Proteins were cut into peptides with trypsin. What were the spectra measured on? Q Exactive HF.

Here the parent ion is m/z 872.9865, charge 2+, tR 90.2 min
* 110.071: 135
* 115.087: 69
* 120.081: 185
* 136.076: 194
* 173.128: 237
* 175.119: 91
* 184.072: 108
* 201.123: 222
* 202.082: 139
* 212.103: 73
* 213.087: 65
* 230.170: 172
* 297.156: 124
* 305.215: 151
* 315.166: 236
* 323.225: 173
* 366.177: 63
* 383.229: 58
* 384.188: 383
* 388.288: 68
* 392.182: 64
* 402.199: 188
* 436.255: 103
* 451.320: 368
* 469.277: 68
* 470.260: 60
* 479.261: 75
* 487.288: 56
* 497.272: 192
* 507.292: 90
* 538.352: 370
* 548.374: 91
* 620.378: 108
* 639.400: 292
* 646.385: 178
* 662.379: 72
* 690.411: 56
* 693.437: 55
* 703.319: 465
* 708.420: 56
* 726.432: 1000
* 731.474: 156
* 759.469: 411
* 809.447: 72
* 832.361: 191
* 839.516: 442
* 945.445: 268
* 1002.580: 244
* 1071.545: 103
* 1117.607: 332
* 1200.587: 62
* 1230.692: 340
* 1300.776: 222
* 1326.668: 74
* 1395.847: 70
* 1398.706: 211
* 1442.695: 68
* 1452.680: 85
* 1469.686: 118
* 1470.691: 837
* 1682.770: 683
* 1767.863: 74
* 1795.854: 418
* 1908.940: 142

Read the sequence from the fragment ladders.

The precursor appears at m/z 872.9865 with charge 2+; its neutral mass is 1743.958 Da.

We read the y series from the C-terminus, starting from water plus a proton (19.018):
y1 451.320: +432.302 = K(+304.21)
y2 538.352: +87.032 = S
y3 639.400: +101.048 = T
y4 726.432: +87.032 = S
y5 839.516: +113.084 = L/I
y6 1002.580: +163.064 = Y
y7 1117.607: +115.027 = D
y8 1230.692: +113.085 = L/I
Between the last y ion and the whole peptide (MH+): 514.27 = a stretch that the mass alone does not identify

b fragments, read from the N-terminus, starting with one proton (1.007):
b2 201.123: +200.116 = maybe L/I + S, or T + V; order not shown
b3 315.166: +114.043 = N
b4 402.199: +87.033 = S

Across the two ladders, b 402.199 to the complement of y 1230.692: 113.08 = L/I

Together the steps give [200.116 Da]NSLLDYLSTSK(+304.21), with each open stretch written as its mass. L = Leu or Ile.

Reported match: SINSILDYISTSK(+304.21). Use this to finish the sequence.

The gap of 200.116 is SI, calculated 200.116.
The peptide's calculated mass is 1743.958 Da.

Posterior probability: 99%
What each peak is: 136.076 immonium Y; 173.128 a2; 184.072 int NS-H2O; 201.123 b2; 202.082 int NS; 297.156 b3-H2O; 305.215 intact tag; 315.166 b3; 384.188 b4-H2O; 392.182 int LDY; 402.199 b4; 451.320 y1; 497.272 b5-H2O; 538.352 y2; 639.400 y3; 708.420 y4-H2O; 726.432 y4; 839.516 y5; 1002.580 y6; 1117.607 y7; 1230.692 y8